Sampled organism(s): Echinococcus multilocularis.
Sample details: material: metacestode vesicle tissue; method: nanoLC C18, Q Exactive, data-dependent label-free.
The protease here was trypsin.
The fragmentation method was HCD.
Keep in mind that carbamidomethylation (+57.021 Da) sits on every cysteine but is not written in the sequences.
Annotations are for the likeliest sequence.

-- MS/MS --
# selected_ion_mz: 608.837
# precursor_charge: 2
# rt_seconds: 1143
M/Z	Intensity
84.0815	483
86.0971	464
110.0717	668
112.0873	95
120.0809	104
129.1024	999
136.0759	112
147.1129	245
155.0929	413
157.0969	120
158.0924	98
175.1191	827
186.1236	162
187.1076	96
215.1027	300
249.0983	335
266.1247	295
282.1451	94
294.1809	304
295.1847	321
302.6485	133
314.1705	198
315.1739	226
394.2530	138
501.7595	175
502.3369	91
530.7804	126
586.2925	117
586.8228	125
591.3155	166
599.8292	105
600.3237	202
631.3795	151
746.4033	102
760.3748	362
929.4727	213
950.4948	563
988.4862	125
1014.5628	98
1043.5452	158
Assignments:
175.1191: y1 +R
502.3369: y4 +TLI
631.3795: y5 +E
746.4033: y6 +D
530.7804: y9++ +GTR
157.0969: b2 +GV
586.2925: b6
929.4727: b9 +ETL
158.0924: y1-NH3
1043.5452: y9-NH3
129.1024: a2
186.1236: a3
599.8292: p-H2O++
600.3237: p-NH3++
86.0971: immonium L/I
112.0873: immonium R-NH3
What it could be:
- GVGTRDETLIR (99%)
Share of listed intensity explained: 40%
Cleavages seen: 6 of 10
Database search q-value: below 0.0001
Protein's organism: Echinococcus multilocularis
Observed mass: 1215.659 Da
Order taken from the database: G1-V2, G3-R5, T8-L9